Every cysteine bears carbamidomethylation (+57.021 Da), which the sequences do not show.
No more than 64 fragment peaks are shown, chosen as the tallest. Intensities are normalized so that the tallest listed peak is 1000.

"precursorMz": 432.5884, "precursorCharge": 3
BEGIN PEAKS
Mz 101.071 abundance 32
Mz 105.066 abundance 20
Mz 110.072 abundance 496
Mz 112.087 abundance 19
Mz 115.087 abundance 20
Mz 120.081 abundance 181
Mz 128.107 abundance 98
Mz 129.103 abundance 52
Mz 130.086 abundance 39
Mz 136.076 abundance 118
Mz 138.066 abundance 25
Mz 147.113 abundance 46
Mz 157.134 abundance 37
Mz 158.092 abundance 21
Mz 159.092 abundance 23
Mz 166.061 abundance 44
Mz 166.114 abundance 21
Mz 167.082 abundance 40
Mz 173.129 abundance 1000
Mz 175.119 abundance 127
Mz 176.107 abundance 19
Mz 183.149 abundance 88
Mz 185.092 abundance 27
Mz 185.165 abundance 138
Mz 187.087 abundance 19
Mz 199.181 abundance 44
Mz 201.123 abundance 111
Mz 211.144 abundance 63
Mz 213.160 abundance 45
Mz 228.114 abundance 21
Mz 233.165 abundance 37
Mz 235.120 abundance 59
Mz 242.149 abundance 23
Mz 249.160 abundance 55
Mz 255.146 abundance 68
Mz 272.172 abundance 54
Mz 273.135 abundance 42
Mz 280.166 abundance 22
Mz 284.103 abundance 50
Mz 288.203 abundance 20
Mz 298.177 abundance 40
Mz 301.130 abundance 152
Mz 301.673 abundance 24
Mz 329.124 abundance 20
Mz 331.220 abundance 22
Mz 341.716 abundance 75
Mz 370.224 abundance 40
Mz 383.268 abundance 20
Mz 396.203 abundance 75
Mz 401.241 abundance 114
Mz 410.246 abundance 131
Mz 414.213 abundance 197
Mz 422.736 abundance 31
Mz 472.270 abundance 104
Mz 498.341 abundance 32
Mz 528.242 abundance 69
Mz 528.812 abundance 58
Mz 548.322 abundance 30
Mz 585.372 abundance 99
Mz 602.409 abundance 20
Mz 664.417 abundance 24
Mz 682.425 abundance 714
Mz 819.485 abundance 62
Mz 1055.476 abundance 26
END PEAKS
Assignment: SIIYHPSLLPR, leaning, 70%; alternatively SIIYHPSILPR, doubtful, 30%
These differ only by I and L, which have the same mass.
Ion assignments for the first candidate: 110.072 immonium H, 112.087 immonium R-NH3, 136.076 immonium Y, 158.092 y1-NH3+, 167.082 internal-PS-H2O, 173.129 a2+, 175.119 y1+, 183.149 internal-LP-CO, 185.092 internal-PS, 201.123 b2+, 211.144 internal-LP, 235.120 internal-HP, 255.146 y2-NH3+, 272.172 y2+, 273.135 internal-YH-CO, 280.166 internal-PSL-H2O, 298.177 internal-PSL, 301.130 internal-YH, 341.716 y6++, 401.241 y7-H2O++, 410.246 y7++, 414.213 internal-IYH, 498.341 y4+, 548.322 y9++, 585.372 y5+, 664.417 y6-H2O+, 682.425 y6+, 819.485 y7+

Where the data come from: Derived from Homo sapiens. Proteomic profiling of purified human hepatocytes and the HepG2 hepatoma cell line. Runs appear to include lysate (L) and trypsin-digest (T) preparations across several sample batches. MS2 fragmentation method: HCD.